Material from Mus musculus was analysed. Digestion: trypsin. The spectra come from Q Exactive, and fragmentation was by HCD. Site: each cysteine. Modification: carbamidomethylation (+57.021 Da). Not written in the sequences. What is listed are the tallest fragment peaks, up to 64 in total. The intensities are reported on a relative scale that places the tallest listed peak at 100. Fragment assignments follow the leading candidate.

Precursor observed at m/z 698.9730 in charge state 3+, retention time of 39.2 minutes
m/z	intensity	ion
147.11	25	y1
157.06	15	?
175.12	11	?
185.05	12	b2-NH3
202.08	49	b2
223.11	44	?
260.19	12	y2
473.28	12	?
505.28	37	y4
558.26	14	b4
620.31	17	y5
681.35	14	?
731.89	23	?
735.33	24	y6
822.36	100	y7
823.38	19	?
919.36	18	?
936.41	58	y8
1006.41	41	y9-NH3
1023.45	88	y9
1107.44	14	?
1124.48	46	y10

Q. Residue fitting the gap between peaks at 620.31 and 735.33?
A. A residue mass of 115.03, that of aspartate (D), matches the observed gap of 115.02.

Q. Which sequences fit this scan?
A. SNNK(+114.04)YSYTSNSDDNMLK
Chance of being right: 0.99

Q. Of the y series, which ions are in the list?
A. y1, y2, y4, y5, y6, y7, y8, y9 and y10.

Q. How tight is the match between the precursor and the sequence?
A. Theory gives m/z 698.9726; the error is then +0.6 ppm.

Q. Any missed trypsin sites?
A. No missed cleavages.